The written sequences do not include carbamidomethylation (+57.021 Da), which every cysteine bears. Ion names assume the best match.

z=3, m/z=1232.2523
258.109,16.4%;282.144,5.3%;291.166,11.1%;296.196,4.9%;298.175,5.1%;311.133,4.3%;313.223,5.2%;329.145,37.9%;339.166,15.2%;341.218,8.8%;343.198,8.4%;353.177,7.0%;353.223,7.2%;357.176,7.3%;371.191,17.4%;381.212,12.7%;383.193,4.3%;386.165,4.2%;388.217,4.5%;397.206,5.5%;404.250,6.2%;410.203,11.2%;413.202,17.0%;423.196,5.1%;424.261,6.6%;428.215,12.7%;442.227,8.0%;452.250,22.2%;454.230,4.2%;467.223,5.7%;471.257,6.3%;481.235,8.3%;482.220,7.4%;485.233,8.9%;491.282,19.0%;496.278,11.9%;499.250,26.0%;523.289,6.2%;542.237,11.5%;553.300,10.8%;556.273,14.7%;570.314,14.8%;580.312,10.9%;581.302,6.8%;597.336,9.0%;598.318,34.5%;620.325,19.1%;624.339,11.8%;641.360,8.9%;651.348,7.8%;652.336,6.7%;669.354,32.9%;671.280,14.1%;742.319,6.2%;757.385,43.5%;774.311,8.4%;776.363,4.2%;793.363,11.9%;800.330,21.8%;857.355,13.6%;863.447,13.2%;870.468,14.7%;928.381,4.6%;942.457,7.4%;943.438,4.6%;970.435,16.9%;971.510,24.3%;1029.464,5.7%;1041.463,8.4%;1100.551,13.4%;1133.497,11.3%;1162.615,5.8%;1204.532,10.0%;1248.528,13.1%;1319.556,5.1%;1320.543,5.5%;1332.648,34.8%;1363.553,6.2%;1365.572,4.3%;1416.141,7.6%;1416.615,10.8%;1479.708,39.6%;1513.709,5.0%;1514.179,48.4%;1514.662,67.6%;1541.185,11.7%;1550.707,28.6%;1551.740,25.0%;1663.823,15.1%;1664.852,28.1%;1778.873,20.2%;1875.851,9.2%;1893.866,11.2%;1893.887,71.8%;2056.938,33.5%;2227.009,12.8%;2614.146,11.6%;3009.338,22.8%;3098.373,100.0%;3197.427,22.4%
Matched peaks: 1893.89 is y17+, 757.39 is y7+, 1479.71 is y13+, 329.15 is int(AEQ), 1332.65 is y12+, 598.32 is b6+, 2056.94 is y18+, 669.35 is b7+, 499.25 is b5+, 971.51 is y9+, 3009.34 is y27-NH3+, 1778.87 is y16+, 620.33 is y6+, 491.28 is y5+, 371.19 is b4+, 413.20 is int(PVTD), 339.17 is int(EQV-H2O), 1663.82 is y15+, 870.47 is y8+, 1100.55 is y10+, 428.22 is int(AEQV), 2614.15 is y23+, 291.17 is y3+, 580.31 is b6-H2O+, 1875.85 is y17-H2O+, 641.36 is a7+, 343.20 is a4+, 481.24 is b5-H2O+, 442.23 is int(IAEQ), 651.35 is b7-H2O+, 482.22 is b5-NH3+, 357.18 is int(EQV), 353.18 is b4-H2O+, 581.30 is b6-NH3+, 652.34 is b7-NH3+, 471.26 is a5+, 404.25 is y4+, 467.22 is int(LHES), 298.18 is int(PVT), 1513.71 is y27++, 311.13 is int(AEQ-H2O)
Possible identities:
1. GIAEQVAPVTDEEEGLYN(deam)DIAFTMETLHESLGSK, probability 0.90
Theoretical neutral mass: 3693.7244 Da
Explained intensity: 47%
Protein: Peptidase M20 dimerisation domain-containing protein (SMACR_06937, A0A8S8ZS56)
Precursor neutral mass: 3693.735 Da
Order taken from the database: G1-E4, P8-D11, E12-L16, I20-A21, T23-M24, G32-K34

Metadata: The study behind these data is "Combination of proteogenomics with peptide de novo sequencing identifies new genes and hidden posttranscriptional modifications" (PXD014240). Organism(s): Sordaria macrospora. Recorded for this sample: strain: R19027 (wild type); genotype: wild type; genome: PRJNA391581; material: mycelium; time: 7 days; medium: BMM liquid medium; method: trypsin digestion, pH 8. For digestion, trypsin was used.